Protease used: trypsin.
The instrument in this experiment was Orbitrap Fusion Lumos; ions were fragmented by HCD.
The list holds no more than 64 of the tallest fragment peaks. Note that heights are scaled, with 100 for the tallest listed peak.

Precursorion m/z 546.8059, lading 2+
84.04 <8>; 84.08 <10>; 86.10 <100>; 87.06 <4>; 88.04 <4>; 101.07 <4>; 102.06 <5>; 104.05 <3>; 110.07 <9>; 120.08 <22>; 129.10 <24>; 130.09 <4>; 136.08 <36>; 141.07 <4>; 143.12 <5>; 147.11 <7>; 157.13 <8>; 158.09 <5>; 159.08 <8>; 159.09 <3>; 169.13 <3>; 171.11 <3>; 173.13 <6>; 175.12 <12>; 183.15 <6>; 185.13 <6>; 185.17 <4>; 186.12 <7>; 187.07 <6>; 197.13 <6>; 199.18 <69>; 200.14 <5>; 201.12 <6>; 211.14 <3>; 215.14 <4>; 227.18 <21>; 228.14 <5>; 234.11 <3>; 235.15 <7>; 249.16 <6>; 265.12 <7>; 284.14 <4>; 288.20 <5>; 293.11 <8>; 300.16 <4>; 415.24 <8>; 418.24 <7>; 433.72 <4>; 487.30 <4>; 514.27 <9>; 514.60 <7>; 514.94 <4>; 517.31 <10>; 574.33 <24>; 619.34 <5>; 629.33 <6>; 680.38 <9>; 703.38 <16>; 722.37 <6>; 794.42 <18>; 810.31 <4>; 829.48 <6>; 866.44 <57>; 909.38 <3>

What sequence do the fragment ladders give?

Neutral mass 1091.597 Da (precursor m/z 546.8059, 2+).

y fragments, read from the C-terminus, starting with one water and one proton (19.018):
y1 175.12: +156.10 = R
y(n) 487.30: +312.18 = residues left unassigned
y(n) 574.33: +87.03 = S
y(n) 703.38: +129.05 = E
y(n) 866.44: +163.06 = Y
Taking the last y ion from MH+ leaves 226.16 = tentatively L/I + L/I

Result: <226.16>YES<312.18>R, incomplete where a mass is shown.

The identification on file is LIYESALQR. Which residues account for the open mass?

- LI: calculated 226.168, observed 226.16
- ALQ: calculated 312.180, observed 312.18
Peptide mass: 1091.598 Da (calculated).

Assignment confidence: secure, 99%
Fragment ions: 84.04 is immonium E-H2O | 86.10 is immonium L/I | 101.07 is immonium Q | 102.06 is immonium E | 136.08 is immonium Y | 141.07 is internal-SA-H2O | 157.13 is internal-AL-CO | 158.09 is y1-NH3 | 159.08 is internal-SA | 175.12 is y1 | 185.13 is internal-AL | 199.18 is a2 | 227.18 is b2 | 265.12 is internal-YE-CO | 293.11 is internal-YE | 433.72 is y7++ | 487.30 is y4 | 574.33 is y5 | 703.38 is y6 | 866.44 is y7